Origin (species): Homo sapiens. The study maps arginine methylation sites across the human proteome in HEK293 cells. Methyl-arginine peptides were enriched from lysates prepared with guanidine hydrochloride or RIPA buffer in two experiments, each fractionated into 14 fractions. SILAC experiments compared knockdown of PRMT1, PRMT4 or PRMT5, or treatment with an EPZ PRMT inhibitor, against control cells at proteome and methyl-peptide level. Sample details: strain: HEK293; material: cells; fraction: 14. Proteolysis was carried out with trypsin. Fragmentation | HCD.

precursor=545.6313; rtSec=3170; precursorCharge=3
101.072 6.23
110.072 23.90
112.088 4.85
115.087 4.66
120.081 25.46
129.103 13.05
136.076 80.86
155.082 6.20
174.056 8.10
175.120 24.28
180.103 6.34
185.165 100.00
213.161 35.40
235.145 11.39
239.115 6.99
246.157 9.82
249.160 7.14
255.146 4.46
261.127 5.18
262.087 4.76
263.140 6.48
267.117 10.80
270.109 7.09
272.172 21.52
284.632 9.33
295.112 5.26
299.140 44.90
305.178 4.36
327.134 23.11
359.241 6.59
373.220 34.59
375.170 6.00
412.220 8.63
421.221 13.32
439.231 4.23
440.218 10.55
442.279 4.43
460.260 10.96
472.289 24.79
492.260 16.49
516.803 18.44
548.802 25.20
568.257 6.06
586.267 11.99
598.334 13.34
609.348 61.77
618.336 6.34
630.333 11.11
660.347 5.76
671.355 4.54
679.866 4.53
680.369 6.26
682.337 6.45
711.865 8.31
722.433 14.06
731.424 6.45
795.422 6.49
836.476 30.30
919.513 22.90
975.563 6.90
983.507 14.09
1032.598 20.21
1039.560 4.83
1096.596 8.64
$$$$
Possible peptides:
1. IVYYLM[Oxidation]NIHVTPR (very high, 99%)
Mods: oxidation on M6
Calculated mass: 1633.8650 Da
Bond coverage: 11 of 12
Protein match: 6-phosphofructo-2-kinase/fructose-2,6-bisphosphatase 4 (PFKFB4, Q16877)
Position in protein: 238-250
Organism: Homo sapiens
Neutral mass: 1633.872 Da
Order not shown by the fragments: I1-V2
Assigned peaks:
a2	185.17
Imm-Y	136.08
y5	609.35
internal YY-CO	299.14
b2	213.16
y3	373.22
y7	836.48
y9^2+	548.80
y4	472.29
y1	175.12
Imm-H	110.07
internal YY	327.13
y8-CH4SO	919.51
y2	272.17
y9-CH4SO	1032.60
y9-CH4SO^2+	516.80
y8^2+	492.26
y8	983.51
y6	722.43
y10-CH4SO^2+	598.33
internal VY-CO	235.15
y10^2+	630.33
y8-CH4SO^2+	460.26
internal YYL	440.22
y9	1096.60
y11^2+	711.87
internal VY	263.14
y11-CH4SO^2+ isotope	680.37
internal LM[Oxidation]N	375.17
internal LM[Oxidation]	261.13
Imm-R-NH3	112.09
internal M[Oxidation]N	262.09
y11-CH4SO^2+	679.87
y2-NH3	255.15
y5^2+	305.18